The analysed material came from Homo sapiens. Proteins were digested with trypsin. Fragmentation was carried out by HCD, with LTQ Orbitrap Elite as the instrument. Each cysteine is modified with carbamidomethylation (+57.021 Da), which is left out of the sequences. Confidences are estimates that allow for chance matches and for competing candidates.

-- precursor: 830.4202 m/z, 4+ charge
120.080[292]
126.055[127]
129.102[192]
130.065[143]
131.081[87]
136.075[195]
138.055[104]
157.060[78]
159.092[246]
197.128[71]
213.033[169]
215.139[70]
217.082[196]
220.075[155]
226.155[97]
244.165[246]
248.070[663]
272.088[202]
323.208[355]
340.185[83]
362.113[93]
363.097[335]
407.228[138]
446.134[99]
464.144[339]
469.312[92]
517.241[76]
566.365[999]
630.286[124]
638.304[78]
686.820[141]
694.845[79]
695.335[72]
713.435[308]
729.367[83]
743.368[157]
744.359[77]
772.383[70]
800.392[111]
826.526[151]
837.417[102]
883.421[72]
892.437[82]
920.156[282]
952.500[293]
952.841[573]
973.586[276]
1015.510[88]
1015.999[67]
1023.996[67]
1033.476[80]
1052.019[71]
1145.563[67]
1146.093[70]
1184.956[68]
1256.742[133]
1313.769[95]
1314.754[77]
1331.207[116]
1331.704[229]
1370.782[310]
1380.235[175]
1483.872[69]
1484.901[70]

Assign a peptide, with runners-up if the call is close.
SCDTPPPCPRCPAPELLGGPSVFLFPPKPK (prob. 0.99)

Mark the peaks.
120.080	imm. F
129.102	y1-H2O
217.082	int. DT
220.075	a2
226.155	y2-H2O
244.165	y2
248.070	b2
323.208	int. PPK
340.185	int. PEL
363.097	b3
446.134	b4-H2O
464.144	b4
469.312	y4
566.365	y5
713.435	y6
826.526	y7
920.156	y25+++
952.500	y26+++
952.841	y26+++ isotope
973.586	y8
1256.742	y11
1313.769	y12
1331.207	y24++
1331.704	y24++ isotope
1370.782	y13
1483.872	y14

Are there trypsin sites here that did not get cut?
missed=1; after R10.